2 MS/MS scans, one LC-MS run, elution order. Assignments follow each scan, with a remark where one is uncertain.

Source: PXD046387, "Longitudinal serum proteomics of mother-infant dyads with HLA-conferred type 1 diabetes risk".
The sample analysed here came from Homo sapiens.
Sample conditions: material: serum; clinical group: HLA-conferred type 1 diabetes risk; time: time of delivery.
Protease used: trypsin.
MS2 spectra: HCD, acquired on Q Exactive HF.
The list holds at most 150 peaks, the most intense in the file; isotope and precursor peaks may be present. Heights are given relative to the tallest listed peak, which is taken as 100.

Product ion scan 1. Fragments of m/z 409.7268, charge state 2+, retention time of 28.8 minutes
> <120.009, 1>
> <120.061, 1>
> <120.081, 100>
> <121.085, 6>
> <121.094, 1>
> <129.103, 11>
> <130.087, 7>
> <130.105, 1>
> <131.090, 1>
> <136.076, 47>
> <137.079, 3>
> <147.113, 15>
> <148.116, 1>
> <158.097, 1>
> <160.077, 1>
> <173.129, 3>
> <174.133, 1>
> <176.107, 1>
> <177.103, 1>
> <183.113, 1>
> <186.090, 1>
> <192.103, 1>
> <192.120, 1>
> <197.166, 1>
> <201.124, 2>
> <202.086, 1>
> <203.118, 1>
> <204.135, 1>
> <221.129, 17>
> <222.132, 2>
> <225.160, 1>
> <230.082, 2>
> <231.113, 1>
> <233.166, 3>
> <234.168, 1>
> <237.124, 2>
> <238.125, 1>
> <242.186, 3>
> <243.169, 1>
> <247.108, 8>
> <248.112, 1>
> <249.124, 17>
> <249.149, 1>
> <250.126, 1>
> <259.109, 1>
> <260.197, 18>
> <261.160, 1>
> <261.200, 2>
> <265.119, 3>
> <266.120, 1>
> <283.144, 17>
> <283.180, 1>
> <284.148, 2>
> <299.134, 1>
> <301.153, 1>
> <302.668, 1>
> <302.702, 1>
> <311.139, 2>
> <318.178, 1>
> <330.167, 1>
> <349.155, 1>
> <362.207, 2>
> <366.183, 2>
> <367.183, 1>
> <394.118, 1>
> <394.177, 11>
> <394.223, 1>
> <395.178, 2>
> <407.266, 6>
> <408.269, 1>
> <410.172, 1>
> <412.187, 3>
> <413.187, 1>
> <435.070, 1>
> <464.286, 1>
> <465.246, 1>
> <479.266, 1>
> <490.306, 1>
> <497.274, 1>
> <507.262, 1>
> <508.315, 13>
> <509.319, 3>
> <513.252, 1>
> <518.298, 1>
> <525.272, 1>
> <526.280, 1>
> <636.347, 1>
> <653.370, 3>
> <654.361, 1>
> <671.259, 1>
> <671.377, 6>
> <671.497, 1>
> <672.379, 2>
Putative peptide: unidentified
Neutral mass: 817.439 Da

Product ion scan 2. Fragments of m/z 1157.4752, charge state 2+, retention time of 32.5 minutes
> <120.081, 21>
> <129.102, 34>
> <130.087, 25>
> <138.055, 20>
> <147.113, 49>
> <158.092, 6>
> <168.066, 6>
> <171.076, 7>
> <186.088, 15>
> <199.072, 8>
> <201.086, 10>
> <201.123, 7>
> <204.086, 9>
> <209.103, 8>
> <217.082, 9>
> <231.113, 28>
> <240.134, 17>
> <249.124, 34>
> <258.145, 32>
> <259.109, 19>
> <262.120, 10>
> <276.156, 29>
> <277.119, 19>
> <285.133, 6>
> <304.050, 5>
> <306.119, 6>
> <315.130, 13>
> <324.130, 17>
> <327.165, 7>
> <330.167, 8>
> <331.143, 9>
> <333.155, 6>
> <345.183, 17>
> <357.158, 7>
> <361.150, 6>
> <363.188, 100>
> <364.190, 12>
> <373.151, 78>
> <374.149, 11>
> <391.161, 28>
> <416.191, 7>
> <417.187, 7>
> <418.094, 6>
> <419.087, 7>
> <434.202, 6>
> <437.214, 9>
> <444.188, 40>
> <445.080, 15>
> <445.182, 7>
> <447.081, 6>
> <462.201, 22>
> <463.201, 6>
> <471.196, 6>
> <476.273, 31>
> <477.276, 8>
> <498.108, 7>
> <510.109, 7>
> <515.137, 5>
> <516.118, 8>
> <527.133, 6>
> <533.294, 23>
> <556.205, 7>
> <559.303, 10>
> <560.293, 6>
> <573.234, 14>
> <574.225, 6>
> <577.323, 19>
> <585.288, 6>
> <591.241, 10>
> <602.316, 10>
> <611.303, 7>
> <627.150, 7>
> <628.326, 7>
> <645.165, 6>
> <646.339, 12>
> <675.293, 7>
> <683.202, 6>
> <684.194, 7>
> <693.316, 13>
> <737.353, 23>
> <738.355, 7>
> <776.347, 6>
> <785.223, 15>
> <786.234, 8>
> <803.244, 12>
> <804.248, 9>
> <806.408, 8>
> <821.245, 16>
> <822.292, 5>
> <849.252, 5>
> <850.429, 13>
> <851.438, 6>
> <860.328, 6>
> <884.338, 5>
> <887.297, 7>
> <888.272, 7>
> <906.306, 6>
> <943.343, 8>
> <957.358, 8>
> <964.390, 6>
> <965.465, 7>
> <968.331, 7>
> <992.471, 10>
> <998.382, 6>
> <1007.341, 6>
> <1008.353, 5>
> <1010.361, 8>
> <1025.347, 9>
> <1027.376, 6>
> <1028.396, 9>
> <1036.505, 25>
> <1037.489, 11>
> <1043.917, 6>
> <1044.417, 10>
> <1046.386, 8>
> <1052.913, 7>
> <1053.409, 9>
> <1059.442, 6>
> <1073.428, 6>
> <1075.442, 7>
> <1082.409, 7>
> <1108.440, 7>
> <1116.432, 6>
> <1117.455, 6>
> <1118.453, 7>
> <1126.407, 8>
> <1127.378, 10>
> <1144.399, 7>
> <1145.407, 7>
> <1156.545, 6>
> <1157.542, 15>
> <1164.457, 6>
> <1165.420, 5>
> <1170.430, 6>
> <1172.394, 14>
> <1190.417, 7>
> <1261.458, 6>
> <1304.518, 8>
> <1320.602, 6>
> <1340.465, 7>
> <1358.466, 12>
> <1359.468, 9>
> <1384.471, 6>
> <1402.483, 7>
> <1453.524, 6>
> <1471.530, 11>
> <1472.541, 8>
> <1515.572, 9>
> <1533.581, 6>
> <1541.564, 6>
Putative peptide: no peptide assigned
Neutral mass: 2312.936 Da